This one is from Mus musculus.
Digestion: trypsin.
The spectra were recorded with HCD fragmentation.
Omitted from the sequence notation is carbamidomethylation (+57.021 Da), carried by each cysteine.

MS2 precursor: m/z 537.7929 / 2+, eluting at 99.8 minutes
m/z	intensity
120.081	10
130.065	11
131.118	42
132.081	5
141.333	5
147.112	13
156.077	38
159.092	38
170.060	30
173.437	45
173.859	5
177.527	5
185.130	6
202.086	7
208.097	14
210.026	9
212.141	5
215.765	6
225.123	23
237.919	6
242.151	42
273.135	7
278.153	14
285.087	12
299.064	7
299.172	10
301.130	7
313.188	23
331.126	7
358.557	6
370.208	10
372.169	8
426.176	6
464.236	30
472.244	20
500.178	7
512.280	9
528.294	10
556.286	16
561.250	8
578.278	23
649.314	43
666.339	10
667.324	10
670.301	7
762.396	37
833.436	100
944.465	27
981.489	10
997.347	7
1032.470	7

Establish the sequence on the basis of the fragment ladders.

Precursor m/z 537.7929, charge 2+, neutral mass 1073.571 Da.

y ladder, starting at 19.018 for water plus a proton, read from the C-terminus:
y1 147.112: +128.094 = K
y2 278.153: +131.041 = M
y3 464.236: +186.083 = W
y4 578.278: +114.042 = N
y5 649.314: +71.036 = A
y6 762.396: +113.082 = L/I
y7 833.436: +71.040 = A
Gap from the last y ion to MH+: 241.14 = a gap, perhaps L/I + Q

b ions in order from the N-terminus, measured from a proton (1.007):
b2 242.151: +241.144 = a gap, perhaps L/I + Q
b3 313.188: +71.037 = A

That gives [241.144]ALANWMK; these steps do not settle the rest. L = Leu or Ile.

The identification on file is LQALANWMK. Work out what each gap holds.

241.144: LQ, 241.143 by calculation
Calculated mass 1073.569 Da; observed 1073.571 Da.

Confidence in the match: confident, 99%
Peak assignments: 147.112 y1, 278.153 y2, 464.236 y3, 578.278 y4, 649.314 y5, 762.396 y6, 833.436 y7, 242.151 b2, 313.188 b3, 561.250 y4-NH3, 944.465 y8-NH3, 225.123 b2-NH3, 185.130 internal AL, 273.135 internal NW-CO, 299.172 internal LAN, 301.130 internal NW, 370.208 internal ALAN, 372.169 internal ANW, 159.092 imm W